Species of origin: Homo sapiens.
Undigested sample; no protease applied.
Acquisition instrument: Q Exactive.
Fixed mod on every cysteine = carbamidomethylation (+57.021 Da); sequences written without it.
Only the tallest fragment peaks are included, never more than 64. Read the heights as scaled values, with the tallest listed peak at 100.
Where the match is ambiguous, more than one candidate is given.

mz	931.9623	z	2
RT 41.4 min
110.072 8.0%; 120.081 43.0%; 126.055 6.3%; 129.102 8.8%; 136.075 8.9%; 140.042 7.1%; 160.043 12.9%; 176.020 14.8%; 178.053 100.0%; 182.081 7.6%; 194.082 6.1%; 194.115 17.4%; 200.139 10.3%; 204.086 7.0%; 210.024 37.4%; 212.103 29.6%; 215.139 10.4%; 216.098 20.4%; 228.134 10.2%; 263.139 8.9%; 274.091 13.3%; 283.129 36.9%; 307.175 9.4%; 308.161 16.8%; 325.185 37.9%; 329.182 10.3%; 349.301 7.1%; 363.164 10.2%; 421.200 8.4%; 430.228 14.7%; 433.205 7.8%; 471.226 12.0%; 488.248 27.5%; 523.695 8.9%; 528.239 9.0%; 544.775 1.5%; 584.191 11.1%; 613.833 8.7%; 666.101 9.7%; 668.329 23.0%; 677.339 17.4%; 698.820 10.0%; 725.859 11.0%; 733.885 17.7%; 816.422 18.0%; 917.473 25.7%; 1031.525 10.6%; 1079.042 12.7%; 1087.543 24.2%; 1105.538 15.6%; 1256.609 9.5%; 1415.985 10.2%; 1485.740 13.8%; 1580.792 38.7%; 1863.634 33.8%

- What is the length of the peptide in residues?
  Peptide length = 16 residues.

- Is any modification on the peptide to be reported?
  Modifications to report: none.

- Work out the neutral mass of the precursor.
  The expression (m/z − 1.00728) × 2 evaluates to 1861.910 Da.

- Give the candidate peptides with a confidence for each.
  NPLYKEATSTFTNITY [99%]

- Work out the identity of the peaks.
  120.08  F immonium
136.08  Y immonium
182.08  y1
200.14  int NI-28
212.10  b2
215.14  int IT
216.10  int TN
228.13  int NI
283.13  y2
307.18  b3-18
308.16  b3-17
325.19  b3
329.18  int KEA
363.16  int FTN
430.23  int KEAT
471.23  b4-17
488.25  b4
668.33  b12-18(2+)
677.34  b12(2+)
816.42  b7
917.47  b8
1087.54  b10-18
1105.54  b10
1580.79  b14